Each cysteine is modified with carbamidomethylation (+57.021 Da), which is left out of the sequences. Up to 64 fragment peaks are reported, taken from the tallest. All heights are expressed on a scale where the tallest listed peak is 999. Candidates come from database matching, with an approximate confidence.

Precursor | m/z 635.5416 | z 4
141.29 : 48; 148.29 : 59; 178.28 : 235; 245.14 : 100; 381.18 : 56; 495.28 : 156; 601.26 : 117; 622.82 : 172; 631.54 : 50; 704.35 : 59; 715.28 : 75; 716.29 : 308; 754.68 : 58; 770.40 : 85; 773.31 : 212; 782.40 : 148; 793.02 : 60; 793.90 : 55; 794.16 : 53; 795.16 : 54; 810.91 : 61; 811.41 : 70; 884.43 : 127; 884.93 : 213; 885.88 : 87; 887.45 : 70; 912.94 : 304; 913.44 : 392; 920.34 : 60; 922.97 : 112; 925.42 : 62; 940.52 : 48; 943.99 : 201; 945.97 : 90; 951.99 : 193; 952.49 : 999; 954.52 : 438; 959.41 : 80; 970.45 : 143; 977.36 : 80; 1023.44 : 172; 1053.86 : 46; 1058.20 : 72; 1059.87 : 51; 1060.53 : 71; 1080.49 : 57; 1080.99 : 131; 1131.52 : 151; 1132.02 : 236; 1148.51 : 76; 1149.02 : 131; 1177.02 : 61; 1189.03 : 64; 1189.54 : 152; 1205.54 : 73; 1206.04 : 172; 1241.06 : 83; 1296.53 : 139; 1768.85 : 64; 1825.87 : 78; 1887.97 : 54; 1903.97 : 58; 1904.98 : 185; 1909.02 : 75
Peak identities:
245.14 → z3 +GGK
495.28 → z5 +HI
770.40 → z7 +FQ
622.82 → z11++
704.35 → z12++ +Y
782.40 → z13++ +R
810.91 → z14++ +G
884.43 → z15++ +M[Oxidation]
912.94 → z16++ +G
970.45 → z17++ +D
1080.49 → z19++ +YG
381.18 → c3 +FDT
601.26 → c5 +YG
716.29 → c6 +D
773.31 → c7 +G
920.34 → c8 +M[Oxidation]
977.36 → c9 +G
1296.53 → c11 +RY
885.88 → c15++
959.41 → c16++ +F
1023.44 → c17++ +Q
1148.51 → c19++ +HI
1177.02 → c20++ +G
1205.54 → c21++ +G
1768.85 → z15+H
1825.87 → z16+H
715.28 → c6-H
811.41 → z14++ isotope
884.93 → z15++ isotope
913.44 → z16++ isotope
1080.99 → z19++ isotope
1149.02 → c19++ isotope
1206.04 → c21++ isotope
Suggested sequence: FDTYGDGM[Oxidation]GRYNVFNFQHIGGK (99%)
Precursor mass error: -0.5 ppm
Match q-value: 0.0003
Stretches of unproven order: F1-T3, Y4-G5, N12-N15, H18-I19

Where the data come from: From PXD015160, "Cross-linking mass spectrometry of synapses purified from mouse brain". Species: Mus musculus. Proteins were cut into peptides with trypsin. Spectra were acquired by ETD fragmentation; the instrument was LTQ Orbitrap.